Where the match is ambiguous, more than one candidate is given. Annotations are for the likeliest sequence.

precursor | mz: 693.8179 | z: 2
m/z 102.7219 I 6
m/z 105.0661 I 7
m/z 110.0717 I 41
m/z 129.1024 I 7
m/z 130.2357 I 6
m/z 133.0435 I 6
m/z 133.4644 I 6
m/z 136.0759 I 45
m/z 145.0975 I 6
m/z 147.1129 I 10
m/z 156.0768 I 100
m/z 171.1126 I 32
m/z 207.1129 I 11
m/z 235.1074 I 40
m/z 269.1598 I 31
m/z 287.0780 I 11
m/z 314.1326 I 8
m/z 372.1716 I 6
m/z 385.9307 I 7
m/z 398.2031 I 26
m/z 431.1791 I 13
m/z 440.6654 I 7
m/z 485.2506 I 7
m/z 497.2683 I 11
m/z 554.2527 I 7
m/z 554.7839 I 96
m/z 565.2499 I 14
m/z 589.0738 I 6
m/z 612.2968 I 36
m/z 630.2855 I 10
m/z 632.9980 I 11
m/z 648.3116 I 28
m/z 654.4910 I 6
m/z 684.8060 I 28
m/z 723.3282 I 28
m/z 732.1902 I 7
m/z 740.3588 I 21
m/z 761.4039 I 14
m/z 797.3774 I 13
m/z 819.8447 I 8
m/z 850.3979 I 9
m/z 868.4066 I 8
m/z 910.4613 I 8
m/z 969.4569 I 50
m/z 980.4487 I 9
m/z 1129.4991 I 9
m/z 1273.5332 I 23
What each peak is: Imm-H 110.0717, Imm-C(cam) 133.0435, y1 156.0768, b2 171.1126, y2 269.1598, y3 398.2031, y4 497.2683, y9²⁺ 565.2499, y5 612.2968, precursor-H2O²⁺ 684.8060, y6-NH3 723.3282, y6 740.3588, y7-H2O 850.3979, y7 868.4066, y8 969.4569, y9 1129.4991, y11 1273.5332
Best match: IGSC(cam)TQQDVELH, very high
Mods: carbamidomethylation on C4
Mass error: -2.4 ppm
Backbone bonds with an ion: 11 of 11
Protein: Aspartate--tRNA ligase, cytoplasmic (DARS1, P14868)
Position in protein: 127-138
Observed mass: 1385.621 Da
Order not shown by the fragments: none

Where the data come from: This one is from Homo sapiens. Conditions of this sample: material: colorectal tissue, microdissected cells (FFPE); clinical group: cancer. These are HCD spectra.